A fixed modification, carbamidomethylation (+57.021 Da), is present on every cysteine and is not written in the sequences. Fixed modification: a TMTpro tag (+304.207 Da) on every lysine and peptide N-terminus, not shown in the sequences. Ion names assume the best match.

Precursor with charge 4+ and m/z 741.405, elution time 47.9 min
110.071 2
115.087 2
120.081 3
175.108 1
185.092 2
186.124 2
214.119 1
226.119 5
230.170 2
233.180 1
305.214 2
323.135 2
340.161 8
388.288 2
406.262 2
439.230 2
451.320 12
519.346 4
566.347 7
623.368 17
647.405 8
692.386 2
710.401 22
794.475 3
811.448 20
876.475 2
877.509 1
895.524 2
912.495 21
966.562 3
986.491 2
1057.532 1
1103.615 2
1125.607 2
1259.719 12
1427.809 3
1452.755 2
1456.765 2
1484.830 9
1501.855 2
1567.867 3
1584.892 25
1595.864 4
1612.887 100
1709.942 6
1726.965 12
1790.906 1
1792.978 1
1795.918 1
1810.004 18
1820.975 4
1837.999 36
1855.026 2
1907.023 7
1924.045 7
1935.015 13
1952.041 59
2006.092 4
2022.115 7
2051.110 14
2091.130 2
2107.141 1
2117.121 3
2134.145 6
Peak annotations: 451.320 -> y1 | 566.347 -> y2 | 623.368 -> y3 | 710.401 -> y4 | 811.448 -> y5 | 912.495 -> y6 | 1125.607 -> y8 | 406.262 -> b1 | 519.346 -> b2 | 647.405 -> b3 | 794.475 -> b4 | 895.524 -> b5 | 966.562 -> b6 | 1103.615 -> b7 | 1259.719 -> b8 | 1427.809 -> b10 | 1484.830 -> b11 | 1612.887 -> b12 | 1709.942 -> b13 | 1837.999 -> b14 | 1952.041 -> b15 | 2051.110 -> b16 | 692.386 -> y4-H2O | 877.509 -> b5-H2O | 1595.864 -> b12-NH3 | 1820.975 -> b14-NH3 | 1935.015 -> b15-NH3 | 2134.145 -> b17-H2O | 1584.892 -> a12 | 1810.004 -> a14 | 1924.045 -> a15 | 186.124 -> int NV-CO | 214.119 -> int NV | 226.119 -> int QP | 340.161 -> int PQN | 439.230 -> int PQNV | 110.071 -> imm H | 120.081 -> imm F | 305.214 -> tag ion
Top candidate: TLQFTAHRPAGQPQNVTTSGDK
Confidence: firm
Molecular formula: C116[13C]14H210N34[15N]4O40; Backbone bonds with an ion: 20 of 21; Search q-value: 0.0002; Precursor neutral mass: 2961.591 Da; Residues the ladder does not order: P9-A10

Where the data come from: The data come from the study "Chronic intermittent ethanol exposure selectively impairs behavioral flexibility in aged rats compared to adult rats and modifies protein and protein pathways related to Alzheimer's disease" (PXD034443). This sample is of Rattus norvegicus origin. The protein sample was treated with trypsin for digestion. These spectra were measured on Q Exactive HF.